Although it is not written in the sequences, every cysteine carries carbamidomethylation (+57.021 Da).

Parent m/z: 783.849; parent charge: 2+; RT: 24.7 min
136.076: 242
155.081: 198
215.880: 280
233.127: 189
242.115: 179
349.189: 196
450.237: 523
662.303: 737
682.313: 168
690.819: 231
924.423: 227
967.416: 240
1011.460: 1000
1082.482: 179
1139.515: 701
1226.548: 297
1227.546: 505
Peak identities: [(155.08, "int GP"), (242.12, "int GPS"), (349.19, "y3"), (450.24, "y4"), (662.30, "y13++"), (690.82, "y14++"), (924.42, "y8"), (1011.46, "y9"), (1082.48, "y10"), (1139.52, "y11"), (1226.55, "y12")]
Best hit: DAGPSGASCQSVTAMK (confident)
Modifications: only the fixed ones; Share of listed intensity explained: 73%; Backbone bonds with an ion: 9 of 15; Measured neutral mass: 1565.683 Da; Stretches of unproven order: D1-A2, C9-V12, A14-K16

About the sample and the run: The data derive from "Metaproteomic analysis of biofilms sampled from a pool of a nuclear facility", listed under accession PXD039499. Bead-beating extraction, short SDS-PAGE band, reduction and alkylation, trypsin digestion; nanoLC on C18, 60 min gradient, Q Exactive HF data-dependent top20. Recorded for this sample: organism: biofilm bacterial community (Sphingomonas, Caulobacter, Acidovorax); material: biofilm scraped from pool wall; setting: storage pool for radioactive materials in a nuclear facility. Cleaved with trypsin. MS used: Q Exactive HF.